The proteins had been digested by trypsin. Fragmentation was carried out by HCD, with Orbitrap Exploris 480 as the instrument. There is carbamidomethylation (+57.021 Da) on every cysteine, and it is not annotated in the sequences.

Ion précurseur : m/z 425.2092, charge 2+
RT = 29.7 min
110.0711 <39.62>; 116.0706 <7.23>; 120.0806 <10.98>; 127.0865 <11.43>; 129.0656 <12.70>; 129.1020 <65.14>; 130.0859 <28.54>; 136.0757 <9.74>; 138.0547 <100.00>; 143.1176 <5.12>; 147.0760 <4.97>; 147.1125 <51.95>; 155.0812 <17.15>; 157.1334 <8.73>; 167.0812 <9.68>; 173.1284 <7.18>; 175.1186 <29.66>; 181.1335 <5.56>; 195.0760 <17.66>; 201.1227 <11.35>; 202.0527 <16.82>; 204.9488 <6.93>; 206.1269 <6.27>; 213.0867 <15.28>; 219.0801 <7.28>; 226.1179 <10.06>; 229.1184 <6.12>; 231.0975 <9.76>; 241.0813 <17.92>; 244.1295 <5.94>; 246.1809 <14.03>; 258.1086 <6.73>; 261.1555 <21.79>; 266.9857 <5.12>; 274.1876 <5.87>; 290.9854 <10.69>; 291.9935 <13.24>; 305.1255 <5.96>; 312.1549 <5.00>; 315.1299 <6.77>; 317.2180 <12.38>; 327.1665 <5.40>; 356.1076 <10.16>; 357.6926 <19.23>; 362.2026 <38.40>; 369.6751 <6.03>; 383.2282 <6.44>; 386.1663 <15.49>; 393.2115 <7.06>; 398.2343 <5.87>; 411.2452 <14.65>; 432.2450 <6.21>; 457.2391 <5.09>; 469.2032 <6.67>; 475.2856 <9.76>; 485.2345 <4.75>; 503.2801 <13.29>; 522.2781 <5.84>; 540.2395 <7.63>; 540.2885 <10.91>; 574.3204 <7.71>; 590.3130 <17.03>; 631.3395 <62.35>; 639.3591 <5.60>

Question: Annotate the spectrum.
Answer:
ion	m/z
y1	147.1125
y2	246.1809
y3	317.2180
y4	432.2450
y5	503.2801
y6	574.3204
y7	631.3395
b2	219.0801
y1-H2O	129.1020
y1-NH3	130.0859
b2-CH4SO	155.0812
b6-CH4SO	469.2032
b7-CH4SO	540.2395
precursor-CH4SO 2+	393.2115
internal AAD	258.1086
internal GAAD	315.1299

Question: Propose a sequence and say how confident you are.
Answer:
#1 AM(ox)GAADAVK - 0.99

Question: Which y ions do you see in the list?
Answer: y1, y2, y3, y4, y5, y6 and y7.